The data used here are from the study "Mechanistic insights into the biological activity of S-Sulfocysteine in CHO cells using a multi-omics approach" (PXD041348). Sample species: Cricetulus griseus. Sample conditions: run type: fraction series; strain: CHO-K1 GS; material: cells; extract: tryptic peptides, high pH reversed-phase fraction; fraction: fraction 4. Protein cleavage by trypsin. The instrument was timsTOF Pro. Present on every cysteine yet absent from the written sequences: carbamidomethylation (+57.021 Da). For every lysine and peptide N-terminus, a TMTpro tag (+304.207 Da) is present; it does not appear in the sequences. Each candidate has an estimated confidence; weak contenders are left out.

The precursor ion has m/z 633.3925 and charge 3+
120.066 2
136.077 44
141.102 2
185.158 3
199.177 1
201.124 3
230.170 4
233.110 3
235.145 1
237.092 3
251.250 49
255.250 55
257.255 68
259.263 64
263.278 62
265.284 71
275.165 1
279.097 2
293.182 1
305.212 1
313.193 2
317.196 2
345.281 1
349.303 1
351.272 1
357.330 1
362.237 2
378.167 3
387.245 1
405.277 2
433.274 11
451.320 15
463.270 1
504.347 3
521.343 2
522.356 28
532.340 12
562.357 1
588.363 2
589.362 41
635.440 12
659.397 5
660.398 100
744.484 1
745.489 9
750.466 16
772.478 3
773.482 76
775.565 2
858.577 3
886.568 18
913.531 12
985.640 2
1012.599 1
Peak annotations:
- 136.08: imm. Y
- 279.10: internal YD
- 305.21: tag ion
- 362.24: b1
- 378.17: internal VYD
- 405.28: a2
- 433.27: b2
- 451.32: y1
- 504.35: a3
- 522.36: y2
- 532.34: b3
- 589.36: b4
- 635.44: y3
- 660.40: b5
- 745.49: a6
- 750.47: y4
- 773.48: b6
- 858.58: a7
- 886.57: b7
- 913.53: y5
- 985.64: b8
- 1012.60: y6
ID: GAVGALLVYDIAK
Estimated confidence: firm
Mods: only the fixed ones
Molecular formula: C76[13C]14H150N16[15N]4O23
Precursor error: +1.2 ppm
Cleavages seen: 12 of 12
Measured neutral mass: 1897.156 Da
Order not shown by the fragments: none